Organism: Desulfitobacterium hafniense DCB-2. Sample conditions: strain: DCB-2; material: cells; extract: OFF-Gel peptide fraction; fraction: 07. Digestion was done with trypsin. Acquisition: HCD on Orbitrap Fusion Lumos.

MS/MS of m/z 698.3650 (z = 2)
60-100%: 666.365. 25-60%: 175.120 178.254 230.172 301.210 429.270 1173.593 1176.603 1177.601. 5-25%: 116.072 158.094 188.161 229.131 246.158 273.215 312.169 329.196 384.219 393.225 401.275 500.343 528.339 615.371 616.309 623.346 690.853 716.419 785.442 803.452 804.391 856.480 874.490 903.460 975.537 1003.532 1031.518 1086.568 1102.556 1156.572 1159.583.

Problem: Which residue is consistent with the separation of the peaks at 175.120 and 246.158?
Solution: Observed difference: 71.038. Matching residue: alanine (A). Residue mass: 71.037.

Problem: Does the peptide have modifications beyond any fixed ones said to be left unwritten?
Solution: Affirmative: a TMT 6/10/11-plex tag on the N-terminus and oxidation on M9.

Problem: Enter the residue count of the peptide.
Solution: Length: 11 residues.

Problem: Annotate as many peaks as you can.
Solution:
ion	m/z
y1	175.120
y2	246.158
b1	301.210
b2	429.270
b3	528.339
b4	615.371
b5	716.419
b6	803.452
b7	874.490
b8	1003.532
y1-NH3	158.094
y2-NH3	229.131
y3-CH4SO	329.196
y6-CH4SO	616.309
y8-CH4SO	804.391
y9-CH4SO	903.460
y10-CH4SO	1031.518
b6-H2O	785.442
b7-H2O	856.480
b9-CH4SO	1086.568
a1	273.215
a2	401.275
a3	500.343
a8	975.537
precursor-CH4SO²⁺	666.365
whole tag	230.172

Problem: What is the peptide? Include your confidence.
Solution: (+229.16)-AQVSTSAEM(+15.99)AR
Probability: 0.99